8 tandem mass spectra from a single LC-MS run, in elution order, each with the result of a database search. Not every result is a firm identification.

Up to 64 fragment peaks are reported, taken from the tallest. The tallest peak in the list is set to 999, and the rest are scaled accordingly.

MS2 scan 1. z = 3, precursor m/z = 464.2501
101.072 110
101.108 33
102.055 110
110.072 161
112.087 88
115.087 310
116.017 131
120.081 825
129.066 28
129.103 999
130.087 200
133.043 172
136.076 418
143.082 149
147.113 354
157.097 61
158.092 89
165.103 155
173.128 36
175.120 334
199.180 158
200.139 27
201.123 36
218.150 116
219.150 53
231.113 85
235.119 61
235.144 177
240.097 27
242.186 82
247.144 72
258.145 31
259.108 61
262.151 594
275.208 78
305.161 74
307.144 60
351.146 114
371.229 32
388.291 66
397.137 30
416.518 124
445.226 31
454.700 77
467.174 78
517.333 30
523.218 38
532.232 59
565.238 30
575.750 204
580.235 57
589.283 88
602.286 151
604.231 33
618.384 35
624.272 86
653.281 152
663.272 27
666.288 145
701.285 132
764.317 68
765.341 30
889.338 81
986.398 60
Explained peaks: 147.113 is y1, 275.208 is y2, 388.291 is y3, 517.333 is y4, 618.384 is y5, 242.186 is b2, 371.229 is b3, 129.103 is y1-H2O, 130.087 is y1-NH3, 101.108 is a1, 101.072 is Imm-Q, 102.055 is Imm-E, 133.043 is Imm-C(cam)
Best match: KLEQC(cam)NTELKK 90%
PTMs: carbamidomethylation on C5 | Calculated monoisotopic mass: 1389.7286 Da | Intensity explained: 27% | Bonds covered: 7 of 10 | Organism: Mus musculus | Residues whose order the peaks leave open: K1-L2, Q4-N6

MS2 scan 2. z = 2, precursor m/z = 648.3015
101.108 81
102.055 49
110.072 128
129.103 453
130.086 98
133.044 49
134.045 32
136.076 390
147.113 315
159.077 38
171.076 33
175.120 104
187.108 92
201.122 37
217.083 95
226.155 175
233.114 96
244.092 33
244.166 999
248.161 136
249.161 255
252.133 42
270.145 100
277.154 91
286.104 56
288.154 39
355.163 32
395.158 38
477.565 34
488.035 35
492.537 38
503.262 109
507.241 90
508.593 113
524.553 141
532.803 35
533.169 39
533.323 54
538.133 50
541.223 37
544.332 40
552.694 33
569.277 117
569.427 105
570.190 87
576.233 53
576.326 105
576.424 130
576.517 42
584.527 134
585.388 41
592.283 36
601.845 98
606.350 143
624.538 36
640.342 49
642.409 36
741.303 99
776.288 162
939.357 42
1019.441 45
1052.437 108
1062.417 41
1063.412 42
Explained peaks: 147.113 is y1, 244.166 is y2, 1019.441 is y8, 277.154 is b2, 1052.437 is b8, 129.103 is y1-H2O, 130.086 is y1-NH3, 226.155 is y2-H2O, 249.161 is a2, 533.169 is C(cam)ENE internal, 101.108 is Imm-K, 102.055 is Imm-E, 133.044 is Imm-C(cam), 136.076 is Imm-Y
Best match: LYC(cam)ENEKDPK 30%

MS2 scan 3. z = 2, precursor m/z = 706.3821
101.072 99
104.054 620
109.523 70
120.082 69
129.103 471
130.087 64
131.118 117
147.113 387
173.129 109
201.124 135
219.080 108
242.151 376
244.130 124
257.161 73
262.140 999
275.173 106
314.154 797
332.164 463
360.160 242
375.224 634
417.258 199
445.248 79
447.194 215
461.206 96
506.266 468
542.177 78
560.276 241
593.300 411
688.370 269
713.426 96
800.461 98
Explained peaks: none made
Best match: no peptide assigned

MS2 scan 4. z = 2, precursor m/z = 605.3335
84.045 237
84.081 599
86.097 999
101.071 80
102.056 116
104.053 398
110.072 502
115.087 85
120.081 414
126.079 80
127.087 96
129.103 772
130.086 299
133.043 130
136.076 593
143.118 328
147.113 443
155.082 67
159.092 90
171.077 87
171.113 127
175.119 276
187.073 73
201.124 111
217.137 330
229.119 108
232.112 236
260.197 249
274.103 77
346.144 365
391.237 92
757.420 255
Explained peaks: none made
Best match: unknown

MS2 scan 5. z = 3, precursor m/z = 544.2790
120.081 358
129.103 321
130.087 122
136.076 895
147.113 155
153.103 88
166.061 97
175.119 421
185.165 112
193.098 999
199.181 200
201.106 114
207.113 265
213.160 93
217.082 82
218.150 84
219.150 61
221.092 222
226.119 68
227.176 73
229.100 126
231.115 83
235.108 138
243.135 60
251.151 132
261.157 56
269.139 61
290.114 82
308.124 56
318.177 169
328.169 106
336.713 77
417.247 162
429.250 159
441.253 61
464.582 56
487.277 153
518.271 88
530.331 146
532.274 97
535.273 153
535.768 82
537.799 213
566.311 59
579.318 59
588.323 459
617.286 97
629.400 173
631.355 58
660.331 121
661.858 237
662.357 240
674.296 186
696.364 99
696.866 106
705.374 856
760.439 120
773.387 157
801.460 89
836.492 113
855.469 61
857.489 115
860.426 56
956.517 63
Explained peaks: none made
Best match: unknown

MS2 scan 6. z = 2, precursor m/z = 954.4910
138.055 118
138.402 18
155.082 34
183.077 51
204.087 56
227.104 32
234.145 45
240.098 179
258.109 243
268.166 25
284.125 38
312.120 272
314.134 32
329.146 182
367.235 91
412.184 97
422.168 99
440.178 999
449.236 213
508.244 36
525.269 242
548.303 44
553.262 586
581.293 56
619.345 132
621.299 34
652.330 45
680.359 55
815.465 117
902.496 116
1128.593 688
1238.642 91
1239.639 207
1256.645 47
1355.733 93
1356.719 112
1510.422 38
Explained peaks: none made
Best match: unknown

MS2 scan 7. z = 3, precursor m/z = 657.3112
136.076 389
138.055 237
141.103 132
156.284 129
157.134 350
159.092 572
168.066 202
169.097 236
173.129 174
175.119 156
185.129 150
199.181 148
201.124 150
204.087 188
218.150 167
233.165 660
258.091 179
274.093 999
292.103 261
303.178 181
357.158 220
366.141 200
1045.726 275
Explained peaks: none made
Best match: no peptide assigned

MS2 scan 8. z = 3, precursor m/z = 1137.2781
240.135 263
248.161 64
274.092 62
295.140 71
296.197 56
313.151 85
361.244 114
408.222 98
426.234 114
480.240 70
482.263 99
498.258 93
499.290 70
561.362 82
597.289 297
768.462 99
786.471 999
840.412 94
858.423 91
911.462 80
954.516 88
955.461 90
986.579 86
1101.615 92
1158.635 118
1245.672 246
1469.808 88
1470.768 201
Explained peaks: none made
Best match: none found

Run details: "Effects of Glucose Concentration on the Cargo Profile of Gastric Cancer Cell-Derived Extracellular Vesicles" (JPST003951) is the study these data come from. Taxonomy: Mus musculus. Recorded for this sample: strain: GAN-KP gastric cancer cells; material: extracellular vesicles from conditioned medium. Digestion enzyme: trypsin. The experiment used Q Exactive as its mass spectrometer.